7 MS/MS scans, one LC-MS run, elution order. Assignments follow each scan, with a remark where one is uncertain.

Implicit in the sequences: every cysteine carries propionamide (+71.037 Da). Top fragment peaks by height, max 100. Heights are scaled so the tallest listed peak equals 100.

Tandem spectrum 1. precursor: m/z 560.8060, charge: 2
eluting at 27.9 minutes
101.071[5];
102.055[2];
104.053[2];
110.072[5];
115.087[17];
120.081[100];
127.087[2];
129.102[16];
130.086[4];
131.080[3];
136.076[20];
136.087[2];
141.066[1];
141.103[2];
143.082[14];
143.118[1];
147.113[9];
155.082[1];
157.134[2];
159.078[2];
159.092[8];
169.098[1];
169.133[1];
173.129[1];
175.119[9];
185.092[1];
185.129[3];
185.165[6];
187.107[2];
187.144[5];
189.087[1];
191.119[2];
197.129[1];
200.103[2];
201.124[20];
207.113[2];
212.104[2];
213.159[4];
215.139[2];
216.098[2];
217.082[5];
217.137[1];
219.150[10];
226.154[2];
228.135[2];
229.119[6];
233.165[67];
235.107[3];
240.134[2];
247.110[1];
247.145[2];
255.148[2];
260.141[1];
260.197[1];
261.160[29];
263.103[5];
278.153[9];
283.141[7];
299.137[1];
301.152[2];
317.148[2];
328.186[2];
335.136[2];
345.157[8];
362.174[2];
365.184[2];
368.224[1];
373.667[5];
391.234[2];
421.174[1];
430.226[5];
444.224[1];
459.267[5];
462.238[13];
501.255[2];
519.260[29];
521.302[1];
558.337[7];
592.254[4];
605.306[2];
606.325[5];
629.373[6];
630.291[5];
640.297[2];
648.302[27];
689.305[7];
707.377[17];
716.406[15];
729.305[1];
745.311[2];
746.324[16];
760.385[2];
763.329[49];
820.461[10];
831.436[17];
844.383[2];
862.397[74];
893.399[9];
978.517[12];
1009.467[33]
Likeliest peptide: AAGTITSQLMK 0.90
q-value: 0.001 | Precursor neutral mass: 1119.597 Da | Termini: one end was not made by the enzyme | Stretches of unproven order: S7-Q8
Peak assignments: y6 = 707.38 | a2 = 115.09 | y1-18 = 129.10 | b2 = 143.08 | y7 = 820.46 | y2 = 278.15 | y1 = 147.11 | b4-18 = 283.14 | Imm-Q = 101.07 | y5 = 606.33 | y1-17 = 130.09 | Imm-M = 104.05 | y3 = 391.23 | b3 = 200.10 | b4 = 301.15 | y2-18 = 260.14

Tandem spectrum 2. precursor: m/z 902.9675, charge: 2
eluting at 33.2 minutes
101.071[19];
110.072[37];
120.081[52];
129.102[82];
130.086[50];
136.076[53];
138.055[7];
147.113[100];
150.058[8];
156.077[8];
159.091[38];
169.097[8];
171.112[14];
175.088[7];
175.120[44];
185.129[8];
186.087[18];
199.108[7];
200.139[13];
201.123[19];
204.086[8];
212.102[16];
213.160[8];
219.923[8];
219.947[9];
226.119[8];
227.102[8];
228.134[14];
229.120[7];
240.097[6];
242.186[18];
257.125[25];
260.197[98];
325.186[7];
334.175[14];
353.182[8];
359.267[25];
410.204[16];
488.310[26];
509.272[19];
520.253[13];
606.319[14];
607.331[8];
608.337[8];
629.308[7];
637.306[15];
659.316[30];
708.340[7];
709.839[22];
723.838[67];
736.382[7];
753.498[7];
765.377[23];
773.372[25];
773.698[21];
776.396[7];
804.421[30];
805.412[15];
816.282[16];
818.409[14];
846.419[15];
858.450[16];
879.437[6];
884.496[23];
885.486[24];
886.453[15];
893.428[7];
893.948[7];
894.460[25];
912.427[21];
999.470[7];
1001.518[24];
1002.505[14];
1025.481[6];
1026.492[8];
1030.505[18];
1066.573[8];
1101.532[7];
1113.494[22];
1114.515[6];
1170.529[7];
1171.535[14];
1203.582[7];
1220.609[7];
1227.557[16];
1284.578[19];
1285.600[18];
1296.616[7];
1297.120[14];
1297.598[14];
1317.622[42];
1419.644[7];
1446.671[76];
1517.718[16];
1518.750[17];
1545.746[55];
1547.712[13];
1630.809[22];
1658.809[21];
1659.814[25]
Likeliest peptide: LGYWQRPEATDEVLK 0.99
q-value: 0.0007 | Precursor neutral mass: 1803.920 Da | Termini: one end was not made by the enzyme | Stretches of unproven order: Q5-R6, P7-E8, T10-D11
Peak assignments: y1 = 147.11 | y2 = 260.20 | y1-18 = 129.10 | b12 = 1446.67 | b12^2 = 723.84 | b13 = 1545.75 | Imm-Y = 136.08 | y1-17 = 130.09 | b11 = 1317.62 | Imm-W = 159.09 | b6 = 804.42 | b11^2 = 659.32 | y4 = 488.31 | b13^2 = 773.37 | b14 isotope = 1659.81 | y3 = 359.27 | precursor-17^2 = 894.46 | y9 = 1001.52 | b14 = 1658.81 | int(EV-28) = 201.12 | Imm-Q = 101.07 | b8 = 1030.51 | y2-18 = 242.19 | y8-18 = 886.45 | y14^2 = 846.42 | b2 = 171.11 | b3 = 334.18 | b4 = 520.25 | int(PE) = 227.10 | int(VL) = 213.16 | int(EV) = 229.12 | b9 = 1101.53 | precursor-18^2 = 893.95 | y12^2 = 736.38 | int(PE-28) = 199.11

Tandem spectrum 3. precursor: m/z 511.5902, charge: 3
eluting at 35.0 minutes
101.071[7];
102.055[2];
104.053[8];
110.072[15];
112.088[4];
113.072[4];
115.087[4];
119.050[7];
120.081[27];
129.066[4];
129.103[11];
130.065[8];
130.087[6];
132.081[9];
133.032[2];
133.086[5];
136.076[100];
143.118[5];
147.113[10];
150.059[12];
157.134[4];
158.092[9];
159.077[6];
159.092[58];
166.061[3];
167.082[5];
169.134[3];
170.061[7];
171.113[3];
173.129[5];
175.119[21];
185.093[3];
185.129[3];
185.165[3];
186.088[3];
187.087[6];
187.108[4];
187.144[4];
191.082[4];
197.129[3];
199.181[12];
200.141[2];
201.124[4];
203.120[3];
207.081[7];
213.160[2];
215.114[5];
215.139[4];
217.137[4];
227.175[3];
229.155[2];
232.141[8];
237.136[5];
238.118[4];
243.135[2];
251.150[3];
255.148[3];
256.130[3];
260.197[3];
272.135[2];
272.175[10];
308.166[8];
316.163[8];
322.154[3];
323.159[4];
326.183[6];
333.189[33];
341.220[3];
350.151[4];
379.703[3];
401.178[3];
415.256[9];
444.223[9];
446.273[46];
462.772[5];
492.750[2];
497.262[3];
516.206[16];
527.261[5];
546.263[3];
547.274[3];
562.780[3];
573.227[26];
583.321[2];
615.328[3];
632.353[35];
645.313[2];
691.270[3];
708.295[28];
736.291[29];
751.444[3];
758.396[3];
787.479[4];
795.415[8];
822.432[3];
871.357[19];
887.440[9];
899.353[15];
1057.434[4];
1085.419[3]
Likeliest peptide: HEHIQLEPSALAGM 0.30 or HEHLQLEPSALAGM 0.30 or something else 0.40
I/L variants: identical fragment masses.
Precursor neutral mass: 1531.749 Da
Peak assignments (first sequence): Imm-H = 110.07 | y1 = 150.06 | b7 = 887.44 | b7^2 = 444.22 | Imm-M = 104.05 | Imm-Q = 101.07 | y2 = 207.08 | b9-18^2 = 527.26 | b5^2 = 323.16 | b6^2 = 379.70 | b10-18^2 = 562.78 | b6 = 758.40 | Imm-E = 102.06 | b8^2 = 492.75 | b5 = 645.31

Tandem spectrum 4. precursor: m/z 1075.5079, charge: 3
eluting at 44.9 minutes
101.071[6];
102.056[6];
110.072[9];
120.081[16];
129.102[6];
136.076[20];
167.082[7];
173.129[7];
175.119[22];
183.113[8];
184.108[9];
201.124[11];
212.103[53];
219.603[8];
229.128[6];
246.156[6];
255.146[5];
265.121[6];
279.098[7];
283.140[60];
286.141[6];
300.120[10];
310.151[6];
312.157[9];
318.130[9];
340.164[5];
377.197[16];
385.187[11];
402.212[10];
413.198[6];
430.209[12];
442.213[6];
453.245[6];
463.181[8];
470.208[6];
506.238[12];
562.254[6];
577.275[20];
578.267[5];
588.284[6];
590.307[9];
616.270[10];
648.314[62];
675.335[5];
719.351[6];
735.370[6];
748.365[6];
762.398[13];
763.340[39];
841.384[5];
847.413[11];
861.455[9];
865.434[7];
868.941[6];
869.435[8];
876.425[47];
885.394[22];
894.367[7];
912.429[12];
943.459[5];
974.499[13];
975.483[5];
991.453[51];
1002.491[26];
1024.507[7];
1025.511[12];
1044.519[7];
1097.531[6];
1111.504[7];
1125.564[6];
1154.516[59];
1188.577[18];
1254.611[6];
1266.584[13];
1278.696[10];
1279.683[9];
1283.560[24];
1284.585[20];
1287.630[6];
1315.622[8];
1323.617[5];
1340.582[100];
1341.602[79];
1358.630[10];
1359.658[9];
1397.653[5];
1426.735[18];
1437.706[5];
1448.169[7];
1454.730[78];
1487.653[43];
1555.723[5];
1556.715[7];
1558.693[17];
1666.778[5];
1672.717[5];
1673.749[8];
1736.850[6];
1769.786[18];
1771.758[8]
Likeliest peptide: ISETYVTAHPNAGLPNAFGEYDLDAAEMAR picked at isotope +1 0.99
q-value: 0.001 | Precursor neutral mass: 3223.502 Da (M+1 peak) | Stretches of unproven order: E3-Y5, V6-A8, P10-L14
Peak assignments: y12 = 1340.58 | b14 = 1454.73 | y6 = 648.31 | int(PNA) = 283.14 | y10 = 1154.52 | int(PN) = 212.10 | y9 = 991.45 | y8 = 876.43 | y13 = 1487.65 | y7 = 763.34 | b9 = 1002.49 | y11 = 1283.56 | y16^2 = 885.39 | y1 = 175.12 | Imm-Y = 136.08 | y5 = 577.28 | a14 = 1426.74 | y16 = 1769.79 | y14 = 1558.69 | y3 = 377.20 | Imm-F = 120.08 | a9 = 974.50 | y4 = 506.24 | int(PNAF) = 430.21 | b2 = 201.12 | b8-18 = 847.41 | int(SET-18) = 300.12 | int(PNAFGE) = 616.27 | int(SET) = 318.13 | Imm-H = 110.07 | b3-18 = 312.16 | int(PN-28) = 184.11 | b2-18 = 183.11 | y25^2 = 1315.62 | b17^2 isotope = 869.44 | int(YD) = 279.10 | y21^2 = 1111.50 | a2 = 173.13 | b8 = 865.43 | int(PNAGL) = 453.25 | int(TY) = 265.12 | y2 = 246.16 | Imm-E = 102.06 | b17^2 = 868.94 | int(TAH) = 310.15 | b17 = 1736.85 | b14-17^2 = 719.35 | y2-17 = 229.13 | b14-17 = 1437.71 | y29^2 = 1555.72 | b6-18 = 675.34 | y15 = 1672.72 | int(PNAG) = 340.16

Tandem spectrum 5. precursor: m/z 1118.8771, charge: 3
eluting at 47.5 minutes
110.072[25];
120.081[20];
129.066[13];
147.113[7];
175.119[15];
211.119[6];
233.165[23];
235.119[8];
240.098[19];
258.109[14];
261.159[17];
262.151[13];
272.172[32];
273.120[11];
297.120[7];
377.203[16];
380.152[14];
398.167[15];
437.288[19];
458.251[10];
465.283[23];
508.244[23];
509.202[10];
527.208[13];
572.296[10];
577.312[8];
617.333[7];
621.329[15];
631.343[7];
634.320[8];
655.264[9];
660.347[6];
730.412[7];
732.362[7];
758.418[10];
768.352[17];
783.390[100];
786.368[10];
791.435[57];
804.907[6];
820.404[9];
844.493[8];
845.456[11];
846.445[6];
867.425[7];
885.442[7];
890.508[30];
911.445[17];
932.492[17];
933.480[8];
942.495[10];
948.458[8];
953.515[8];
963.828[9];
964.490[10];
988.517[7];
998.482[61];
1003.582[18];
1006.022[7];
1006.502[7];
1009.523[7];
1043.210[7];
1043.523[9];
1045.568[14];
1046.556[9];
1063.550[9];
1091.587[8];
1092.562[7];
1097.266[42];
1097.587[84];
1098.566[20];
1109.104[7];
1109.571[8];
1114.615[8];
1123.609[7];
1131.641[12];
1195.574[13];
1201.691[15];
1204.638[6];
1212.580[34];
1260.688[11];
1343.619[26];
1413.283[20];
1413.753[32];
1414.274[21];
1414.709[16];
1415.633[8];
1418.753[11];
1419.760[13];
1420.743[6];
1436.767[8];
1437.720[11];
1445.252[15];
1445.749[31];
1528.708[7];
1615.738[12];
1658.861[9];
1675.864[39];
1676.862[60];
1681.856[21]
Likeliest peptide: FLTSGQWQPHATVATLSNAMDVSQPNNWPR picked at isotope +1 0.95
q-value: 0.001 | Precursor neutral mass: 3353.609 Da (M+1 peak) | Stretches of unproven order: F1-L2, T3-Q6, P9-L16, N18-A19, D21-V22, P25-N26
Peak assignments: y6 = 783.39 | y8 = 998.48 | y10 = 1212.58 | y2 = 272.17 | y11 = 1343.62 | Imm-H = 110.07 | a2 = 233.17 | Imm-F = 120.08 | y7 = 911.45 | b2 = 261.16 | y1 = 175.12 | y14 = 1615.74 | int(SGQ) = 273.12 | y4 = 572.30 | y3 = 458.25 | b7 = 820.40 | b8 = 948.46 | int(PHATVA) = 577.31 | b6 = 634.32 | y13 = 1528.71

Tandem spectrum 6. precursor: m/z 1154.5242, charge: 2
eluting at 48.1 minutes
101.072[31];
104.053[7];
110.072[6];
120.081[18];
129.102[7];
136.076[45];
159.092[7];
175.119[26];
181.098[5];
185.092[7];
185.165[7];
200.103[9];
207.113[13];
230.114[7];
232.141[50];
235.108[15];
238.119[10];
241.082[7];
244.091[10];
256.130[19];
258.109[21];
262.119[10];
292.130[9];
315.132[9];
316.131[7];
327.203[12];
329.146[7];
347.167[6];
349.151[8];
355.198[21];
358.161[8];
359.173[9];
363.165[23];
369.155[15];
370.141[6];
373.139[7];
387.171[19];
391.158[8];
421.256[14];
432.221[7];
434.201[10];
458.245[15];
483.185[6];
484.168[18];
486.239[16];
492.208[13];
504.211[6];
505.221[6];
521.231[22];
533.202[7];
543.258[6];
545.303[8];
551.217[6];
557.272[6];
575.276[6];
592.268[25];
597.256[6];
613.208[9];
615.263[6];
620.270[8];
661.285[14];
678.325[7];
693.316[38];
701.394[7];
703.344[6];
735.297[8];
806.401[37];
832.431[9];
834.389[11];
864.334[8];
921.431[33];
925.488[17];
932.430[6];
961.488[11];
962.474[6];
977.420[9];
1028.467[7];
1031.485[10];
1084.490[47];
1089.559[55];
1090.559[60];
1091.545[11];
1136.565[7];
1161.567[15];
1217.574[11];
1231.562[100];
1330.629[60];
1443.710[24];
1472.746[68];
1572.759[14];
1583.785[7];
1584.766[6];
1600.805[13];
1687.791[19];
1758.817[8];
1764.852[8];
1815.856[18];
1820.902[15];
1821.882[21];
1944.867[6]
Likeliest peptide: YAQEGADELVFYDITASSDGR picked at isotope +1 0.99
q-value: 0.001 | Precursor neutral mass: 2307.034 Da (M+1 peak) | Stretches of unproven order: Y1-A2
Peak assignments: y11 = 1231.56 | y12 = 1330.63 | y2 = 232.14 | y10 = 1084.49 | Imm-Y = 136.08 | y7 = 693.32 | y8 = 806.40 | y9 = 921.43 | Imm-Q = 101.07 | y1 = 175.12 | y6 = 592.27 | y13 = 1443.71 | b3 = 363.17 | y5 = 521.23 | int(QE) = 258.11 | y15 = 1687.79 | y17 = 1815.86 | Imm-F = 120.08 | b2 = 235.11 | y14 = 1572.76 | b4 = 492.21 | a2 = 207.11 | int(GAD) = 244.09 | y4 = 434.20 | int(AQ) = 200.10 | b9 = 977.42 | int(QEG) = 315.13 | b7 = 735.30 | int(DEL) = 358.16 | y16 = 1758.82 | b6 = 620.27 | b8 = 864.33 | int(QE-28) = 230.11 | int(AQE) = 329.15 | y19-17^2 = 1028.47 | y18 = 1944.87 | y5-17 = 504.21 | y3 = 347.17

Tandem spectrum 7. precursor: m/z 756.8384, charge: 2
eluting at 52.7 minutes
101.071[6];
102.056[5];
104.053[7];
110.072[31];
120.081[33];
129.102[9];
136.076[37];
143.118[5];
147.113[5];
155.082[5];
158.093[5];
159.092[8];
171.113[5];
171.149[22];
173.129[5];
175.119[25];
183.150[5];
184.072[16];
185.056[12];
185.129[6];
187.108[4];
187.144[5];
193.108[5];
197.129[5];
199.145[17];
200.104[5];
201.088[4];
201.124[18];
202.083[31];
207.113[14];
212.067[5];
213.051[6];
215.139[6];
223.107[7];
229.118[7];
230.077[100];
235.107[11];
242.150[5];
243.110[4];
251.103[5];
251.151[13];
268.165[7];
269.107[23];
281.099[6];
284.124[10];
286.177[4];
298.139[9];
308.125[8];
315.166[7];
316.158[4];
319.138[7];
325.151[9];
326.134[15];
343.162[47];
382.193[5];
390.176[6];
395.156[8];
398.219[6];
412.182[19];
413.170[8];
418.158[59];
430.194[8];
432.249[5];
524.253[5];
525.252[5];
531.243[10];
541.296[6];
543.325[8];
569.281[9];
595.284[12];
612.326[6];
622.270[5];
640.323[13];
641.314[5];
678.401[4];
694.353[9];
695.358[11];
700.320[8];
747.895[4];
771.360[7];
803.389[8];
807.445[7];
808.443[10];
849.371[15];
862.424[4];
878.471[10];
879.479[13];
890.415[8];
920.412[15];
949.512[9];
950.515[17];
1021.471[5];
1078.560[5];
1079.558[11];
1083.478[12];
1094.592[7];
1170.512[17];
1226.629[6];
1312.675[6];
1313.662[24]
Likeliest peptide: NDLSYAGNFLHMM 0.99
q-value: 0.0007 | Precursor neutral mass: 1511.662 Da | Termini: one end was not made by the enzyme | Stretches of unproven order: N1-D2, G7-F9
Peak assignments: b2 = 230.08 | y3 = 418.16 | b3 = 343.16 | Imm-Y = 136.08 | Imm-F = 120.08 | a2 = 202.08 | Imm-H = 110.07 | int(HM) = 269.11 | b4-18 = 412.18 | int(LS) = 201.12 | y10 = 1170.51 | y8 = 920.41 | b3-17 = 326.13 | y7 = 849.37 | int(YA-28) = 207.11 | int(LH) = 251.15 | y9 = 1083.48 | int(YA) = 235.11 | y4 = 531.24 | b3-18 = 325.15 | b4 = 430.19 | b4-17 = 413.17 | int(DL) = 229.12 | Imm-M = 104.05 | int(SY-28) = 223.11 | a3 = 315.17 | int(GNF) = 319.14 | b2-17 = 213.05 | int(FLH) = 398.22 | y2 = 281.10 | int(AGNF) = 390.18 | int(SY) = 251.10 | int(LHM) = 382.19 | int(LS-28) = 173.13 | b2-18 = 212.07 | int(AGN) = 243.11

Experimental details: Digestion protease: trypsin. Spectra from Q Exactive.